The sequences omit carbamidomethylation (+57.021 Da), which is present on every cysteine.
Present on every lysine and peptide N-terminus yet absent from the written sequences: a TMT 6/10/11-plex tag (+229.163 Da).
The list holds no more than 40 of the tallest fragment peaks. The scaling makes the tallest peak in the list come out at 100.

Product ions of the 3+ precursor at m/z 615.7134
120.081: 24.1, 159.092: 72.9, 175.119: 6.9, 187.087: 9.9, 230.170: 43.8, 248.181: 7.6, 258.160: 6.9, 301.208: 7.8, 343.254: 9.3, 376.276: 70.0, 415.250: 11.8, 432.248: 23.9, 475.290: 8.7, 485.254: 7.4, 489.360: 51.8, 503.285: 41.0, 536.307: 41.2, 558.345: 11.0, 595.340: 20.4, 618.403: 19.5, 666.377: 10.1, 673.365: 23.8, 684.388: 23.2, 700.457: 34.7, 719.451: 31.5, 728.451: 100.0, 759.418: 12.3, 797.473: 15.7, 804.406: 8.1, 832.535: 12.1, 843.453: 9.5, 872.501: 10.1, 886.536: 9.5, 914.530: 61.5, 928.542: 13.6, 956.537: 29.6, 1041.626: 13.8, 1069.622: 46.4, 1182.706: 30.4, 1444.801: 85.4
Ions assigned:
  376.276 y1 +K
  489.360 y2 +L
  618.403 y3 +E
  719.451 y4 +T
  832.535 y5 +L
  343.254 b1 +L
  558.345 b3 +TN
  728.451 b5 +GI
  914.530 b6 +W
  700.457 a5
  886.536 a6
  159.092 imm W
  230.170 cleaved tag
Proposed peptide: LTNGIWVLTELK
Confidence: 99%
Theoretical neutral mass: 1844.1177 Da | Precursor mass error: +0.4 ppm | Share of listed intensity explained: 49% | Cleavages seen: 9 of 11 | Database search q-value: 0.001 | Neutral mass: 1844.118 Da | Stretches of unproven order: T2-N3, G4-I5

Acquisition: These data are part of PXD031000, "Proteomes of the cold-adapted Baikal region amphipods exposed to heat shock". Digestion enzyme: trypsin. MS used: Q Exactive. Where isotope peaks gave a fragment's charge, it was converted to its singly charged m/z.